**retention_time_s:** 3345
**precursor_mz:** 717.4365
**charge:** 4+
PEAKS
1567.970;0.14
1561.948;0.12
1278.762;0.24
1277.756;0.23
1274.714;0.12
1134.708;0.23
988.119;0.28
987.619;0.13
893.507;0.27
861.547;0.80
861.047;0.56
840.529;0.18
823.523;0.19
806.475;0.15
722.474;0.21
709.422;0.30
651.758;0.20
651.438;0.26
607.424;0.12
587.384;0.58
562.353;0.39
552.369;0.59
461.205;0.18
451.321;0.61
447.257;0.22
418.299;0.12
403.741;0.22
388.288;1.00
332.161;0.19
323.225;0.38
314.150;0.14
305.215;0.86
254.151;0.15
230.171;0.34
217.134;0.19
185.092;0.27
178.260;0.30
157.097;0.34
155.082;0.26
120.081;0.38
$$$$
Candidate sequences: {"SPFEK(+304.21)PGVPGK(+304.21)PTITAVTK(+304.21)": "confident, 99%"}
PTMs: a TMTpro tag on K5, a TMTpro tag on K11 and a TMTpro tag on K19; Elemental formula: C114[13C]21H223N25[15N]6O35; Precursor mass error: +0.7 ppm; Intensity explained: 65%; Bonds covered: 11 of 18; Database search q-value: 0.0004
Fragment matches: 451.32 = y(1) +K(+304.21), 552.37 = y(2) +T, 651.44 = y(3) +V, 722.47 = y(4) +A, 823.52 = y(5) +T, 1134.71 = y(8) +PTI, 861.05 = y(11)++ +PGK(+304.21), 987.62 = y(14)++ +PGV, 185.09 = b(2) +SP, 332.16 = b(3) +F, 461.21 = b(4) +E, 893.51 = b(5) +K(+304.21), 447.26 = b(5)++, 314.15 = b(3)-H2O, 157.10 = a(2), 254.15 = internal PGV, 587.38 = internal K(+304.21)PG, 709.42 = internal FEK(+304.21), 806.48 = internal PFEK(+304.21), 840.53 = internal PGVPGK(+304.21), 120.08 = imm F, 305.22 = intact tag, 861.55 = y(11)++ 13C, 988.12 = y(14)++ 13C

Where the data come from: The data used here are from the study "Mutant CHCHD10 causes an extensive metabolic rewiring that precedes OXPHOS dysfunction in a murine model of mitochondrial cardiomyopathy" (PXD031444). Origin (species): Mus musculus. Sample conditions: material: heart. The digest was prepared with trypsin. Spectra were recorded on Orbitrap Fusion Lumos using HCD fragmentation.